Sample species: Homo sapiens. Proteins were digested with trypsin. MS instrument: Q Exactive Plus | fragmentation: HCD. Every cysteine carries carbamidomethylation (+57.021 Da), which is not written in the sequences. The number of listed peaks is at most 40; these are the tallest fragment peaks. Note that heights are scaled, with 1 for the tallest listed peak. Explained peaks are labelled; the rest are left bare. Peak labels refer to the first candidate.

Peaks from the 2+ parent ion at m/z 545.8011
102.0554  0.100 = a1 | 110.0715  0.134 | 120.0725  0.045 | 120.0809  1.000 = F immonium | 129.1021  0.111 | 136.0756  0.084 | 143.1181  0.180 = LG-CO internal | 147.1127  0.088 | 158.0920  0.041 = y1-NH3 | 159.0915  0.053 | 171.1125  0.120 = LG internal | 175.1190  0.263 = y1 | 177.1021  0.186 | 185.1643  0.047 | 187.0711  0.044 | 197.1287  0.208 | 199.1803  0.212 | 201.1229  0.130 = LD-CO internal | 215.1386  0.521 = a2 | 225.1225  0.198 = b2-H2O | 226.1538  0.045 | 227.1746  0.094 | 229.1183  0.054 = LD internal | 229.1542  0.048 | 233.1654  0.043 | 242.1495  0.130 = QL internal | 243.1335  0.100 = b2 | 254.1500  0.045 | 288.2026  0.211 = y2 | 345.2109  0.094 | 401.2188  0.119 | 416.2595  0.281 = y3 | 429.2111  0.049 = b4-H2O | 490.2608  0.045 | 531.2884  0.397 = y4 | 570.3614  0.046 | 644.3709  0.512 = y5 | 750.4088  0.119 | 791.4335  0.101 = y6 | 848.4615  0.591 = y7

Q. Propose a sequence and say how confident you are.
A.
* ELGFLDQLR (prob. 90%)

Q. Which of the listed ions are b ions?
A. b2.